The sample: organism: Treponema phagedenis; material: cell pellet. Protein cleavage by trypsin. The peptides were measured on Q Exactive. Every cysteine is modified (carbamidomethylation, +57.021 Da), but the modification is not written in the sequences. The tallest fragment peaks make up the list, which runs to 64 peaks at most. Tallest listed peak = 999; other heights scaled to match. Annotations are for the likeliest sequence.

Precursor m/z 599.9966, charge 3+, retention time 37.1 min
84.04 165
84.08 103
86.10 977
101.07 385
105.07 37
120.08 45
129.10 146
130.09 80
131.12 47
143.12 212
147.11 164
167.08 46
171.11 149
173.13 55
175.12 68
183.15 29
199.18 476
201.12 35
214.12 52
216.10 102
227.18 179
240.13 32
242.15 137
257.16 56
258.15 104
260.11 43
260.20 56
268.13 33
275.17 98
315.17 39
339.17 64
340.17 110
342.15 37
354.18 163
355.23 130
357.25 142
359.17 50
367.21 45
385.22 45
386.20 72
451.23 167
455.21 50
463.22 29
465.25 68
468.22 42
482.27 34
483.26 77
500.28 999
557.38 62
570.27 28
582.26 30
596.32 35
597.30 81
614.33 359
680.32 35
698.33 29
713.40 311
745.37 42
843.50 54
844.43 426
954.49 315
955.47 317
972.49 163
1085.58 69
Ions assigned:
y1 +K	147.11
y2 +L	260.20
y3 +P	357.25
y8	843.50
y10 +QN	1085.58
b2 +AV	171.11
b7	713.40
b9 +QN	955.47
y1-H2O	129.10
y1-NH3	130.09
a2	143.12
int. VSQ	315.17
imm E-H2O	84.04
imm K-NH3	84.08
imm L/I	86.10
imm Q	101.07
Suggested sequence: AVVSQVEQNSGVKDPLK (strong)
Modifications: none | Monoisotopic mass: 1796.9632 Da | Share of listed intensity explained: 38% | Backbone bonds with an ion: 6 of 16 | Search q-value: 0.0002 | Stretches of unproven order: A1-V2, V3-E7, Q8-N9, S10-D14
Probably mixed in: ILQMVNPQQK/2 at m/z 599.84, with b2 227.18, y2 275.17, b3 355.23, y4 500.28, y5 614.33, y7 844.43, y8 972.49